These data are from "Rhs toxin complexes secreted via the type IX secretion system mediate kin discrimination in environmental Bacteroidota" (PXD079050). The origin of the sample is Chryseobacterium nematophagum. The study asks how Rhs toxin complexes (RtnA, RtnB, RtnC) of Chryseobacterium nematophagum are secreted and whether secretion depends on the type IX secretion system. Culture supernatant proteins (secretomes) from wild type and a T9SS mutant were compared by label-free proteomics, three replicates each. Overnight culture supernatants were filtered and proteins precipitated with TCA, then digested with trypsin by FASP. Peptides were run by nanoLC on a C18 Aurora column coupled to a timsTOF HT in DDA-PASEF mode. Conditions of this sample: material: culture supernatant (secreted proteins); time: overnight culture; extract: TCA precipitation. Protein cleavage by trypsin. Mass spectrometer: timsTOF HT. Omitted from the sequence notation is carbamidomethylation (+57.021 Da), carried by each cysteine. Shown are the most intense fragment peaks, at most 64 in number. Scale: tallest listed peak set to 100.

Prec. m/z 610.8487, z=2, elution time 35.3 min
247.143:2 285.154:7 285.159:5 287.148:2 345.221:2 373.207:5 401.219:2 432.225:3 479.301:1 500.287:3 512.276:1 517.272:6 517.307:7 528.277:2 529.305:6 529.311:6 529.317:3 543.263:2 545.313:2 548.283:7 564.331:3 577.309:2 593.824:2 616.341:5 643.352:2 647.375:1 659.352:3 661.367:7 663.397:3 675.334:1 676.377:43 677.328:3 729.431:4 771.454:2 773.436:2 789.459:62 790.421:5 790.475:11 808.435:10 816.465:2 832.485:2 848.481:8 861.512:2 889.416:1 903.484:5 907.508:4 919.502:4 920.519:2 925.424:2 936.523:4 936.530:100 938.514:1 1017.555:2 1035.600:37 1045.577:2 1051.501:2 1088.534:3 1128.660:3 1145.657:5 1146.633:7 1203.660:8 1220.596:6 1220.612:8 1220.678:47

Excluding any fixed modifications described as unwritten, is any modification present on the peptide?
No, nothing to report.

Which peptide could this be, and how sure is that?
GQVFLFRPEK
Posterior probability: 0.99

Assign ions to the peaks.
247.143: VF internal, 285.154: b3, 373.207: y3, 432.225: b4, 512.276: y4-NH3, 528.277: b5-NH3, 529.311: y4, 545.313: b5, 564.331: FLFR internal, 659.352: y5-NH3, 676.377: y5, 771.454: y6-H2O, 789.459: y6, 848.481: b7, 919.502: y7-NH3, 936.530: y7, 1035.600: y8, 1145.657: y9-H2O, 1146.633: y9-NH3, 1220.678: precursor